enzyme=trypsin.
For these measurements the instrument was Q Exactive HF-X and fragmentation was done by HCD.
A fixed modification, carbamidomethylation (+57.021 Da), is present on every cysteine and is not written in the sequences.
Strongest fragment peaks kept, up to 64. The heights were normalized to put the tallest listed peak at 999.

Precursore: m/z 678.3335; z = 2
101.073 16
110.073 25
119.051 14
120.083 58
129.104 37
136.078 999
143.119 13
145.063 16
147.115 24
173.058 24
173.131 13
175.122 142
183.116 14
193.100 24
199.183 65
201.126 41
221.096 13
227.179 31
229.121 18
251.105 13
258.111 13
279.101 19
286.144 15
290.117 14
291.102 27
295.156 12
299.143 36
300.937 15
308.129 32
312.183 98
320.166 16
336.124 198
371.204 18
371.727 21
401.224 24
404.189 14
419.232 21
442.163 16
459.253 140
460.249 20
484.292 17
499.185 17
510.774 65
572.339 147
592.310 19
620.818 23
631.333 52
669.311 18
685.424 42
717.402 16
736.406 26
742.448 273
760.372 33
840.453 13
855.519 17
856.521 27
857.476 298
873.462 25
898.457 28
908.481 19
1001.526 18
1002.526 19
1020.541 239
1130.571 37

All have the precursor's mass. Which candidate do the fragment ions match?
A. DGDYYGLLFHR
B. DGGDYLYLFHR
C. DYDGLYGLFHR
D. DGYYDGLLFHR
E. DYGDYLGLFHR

D, that is, DGYYDGLLFHR. Compare the matched b and y ions: 10 for A, 7 for B, 6 for C, 15 for D and 11 for E.

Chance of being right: 99%
Annotation: 110.073 -> immonium H | 120.083 -> immonium F | 136.078 -> immonium Y | 145.063 -> a2 | 173.058 -> b2 | 175.122 -> y1 | 193.100 -> internal GY-28 | 199.183 -> internal LL-28 | 221.096 -> internal GY | 227.179 -> internal LL | 251.105 -> internal YD-28 | 279.101 -> internal YD | 286.144 -> internal DGL | 295.156 -> y2-17 | 308.129 -> a3 | 312.183 -> y2 | 336.124 -> b3 | 371.727 -> y6^2 | 459.253 -> y3 | 499.185 -> b4 | 510.774 -> y8^2 | 572.339 -> y4 | 592.310 -> y9^2 | 620.818 -> y10^2 | 685.424 -> y5 | 742.448 -> y6 | 840.453 -> y7-17 | 857.476 -> y7 | 1002.526 -> y8-18 | 1020.541 -> y8